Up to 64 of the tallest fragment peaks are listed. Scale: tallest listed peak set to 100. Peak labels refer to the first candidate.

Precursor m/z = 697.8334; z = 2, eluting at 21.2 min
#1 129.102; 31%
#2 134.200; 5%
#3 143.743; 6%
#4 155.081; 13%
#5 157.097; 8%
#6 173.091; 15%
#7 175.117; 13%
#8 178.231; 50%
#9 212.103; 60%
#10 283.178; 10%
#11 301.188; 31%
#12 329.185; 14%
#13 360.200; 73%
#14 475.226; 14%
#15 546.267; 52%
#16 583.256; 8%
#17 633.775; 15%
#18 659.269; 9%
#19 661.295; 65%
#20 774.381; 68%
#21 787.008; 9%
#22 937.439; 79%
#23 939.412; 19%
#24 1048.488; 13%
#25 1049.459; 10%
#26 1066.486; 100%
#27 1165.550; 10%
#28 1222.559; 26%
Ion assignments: 175.117: y1 +R; 360.200: y3 +GQ; 475.226: y4 +D; 546.267: y5 +A; 661.295: y6 +D; 774.381: y7 +I; 937.439: y8 +Y; 1066.486: y9 +E; 1165.550: y10 +V; 1222.559: y11 +G; 173.091: b2 +AT; 329.185: b4 +GV; 1048.488: y9-H2O; 1049.459: y9-NH3; 155.081: b2-H2O; 212.103: b3-H2O; 301.188: a4; 129.102: int GV-CO; 157.097: int GV
Top hit: ATGVEYIDADGQR
Confidence: near certain, 99%
Lower-ranked matches: none in contention
Molecular formula: C58H91N17O23
Calculated monoisotopic mass: 1393.6474 Da
Stretches of unproven order: A1-T2, G11-Q12

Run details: This sample is of Pyropia haitanensis origin. Sample conditions: material: thalli; treatment: hydrated (control). Digestion was done with trypsin. Which instrument and fragmentation? Orbitrap Fusion Lumos and HCD.